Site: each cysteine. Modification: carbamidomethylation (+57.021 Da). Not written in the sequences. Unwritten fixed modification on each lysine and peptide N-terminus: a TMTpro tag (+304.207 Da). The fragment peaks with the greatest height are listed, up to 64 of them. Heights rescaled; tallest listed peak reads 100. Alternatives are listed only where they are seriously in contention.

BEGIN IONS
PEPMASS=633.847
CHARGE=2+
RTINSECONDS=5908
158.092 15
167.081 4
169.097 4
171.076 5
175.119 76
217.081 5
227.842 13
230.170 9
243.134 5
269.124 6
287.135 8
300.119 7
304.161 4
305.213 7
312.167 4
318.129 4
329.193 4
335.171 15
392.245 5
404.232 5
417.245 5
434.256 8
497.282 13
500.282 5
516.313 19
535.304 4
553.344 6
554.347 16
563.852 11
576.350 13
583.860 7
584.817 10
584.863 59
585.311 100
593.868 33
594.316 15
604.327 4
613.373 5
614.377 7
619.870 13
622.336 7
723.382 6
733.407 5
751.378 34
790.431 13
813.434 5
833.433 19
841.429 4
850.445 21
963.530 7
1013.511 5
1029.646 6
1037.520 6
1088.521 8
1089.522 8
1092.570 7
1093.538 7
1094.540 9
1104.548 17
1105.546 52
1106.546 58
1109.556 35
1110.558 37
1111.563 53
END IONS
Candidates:
1) ETSEVLER [0.99]
Modified residues: only the fixed ones; Chemical formula: C47[13C]7H92N12[15N]2O20; Calculated monoisotopic mass: 1265.6788 Da; Share of listed intensity explained: 27%; Cleavages seen: 7 of 7; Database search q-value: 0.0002; Protein: Phosphatase and actin regulator 4 (PHACTR4, Q8IZ21); Neutral mass: 1265.679 Da; Order not fixed by the main ion series: none
Peak assignments: 158.092 y1-17, 175.119 y1, 287.135 y2-17, 300.119 int(TSE-18), 304.161 y2, 305.213 cleaved tag, 318.129 int(TSE), 417.245 y3, 434.256 b1, 516.313 y4, 535.304 b2, 604.327 b3-18, 622.336 b3, 723.382 a4, 751.378 b4, 833.433 y7, 850.445 b5, 963.530 b6, 1092.570 b7

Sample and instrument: The analysed material came from Homo sapiens. Sample conditions: method: TMTpro 18-plex, Orbitrap HCD MS2. Protease: trypsin. The spectra were recorded with HCD fragmentation.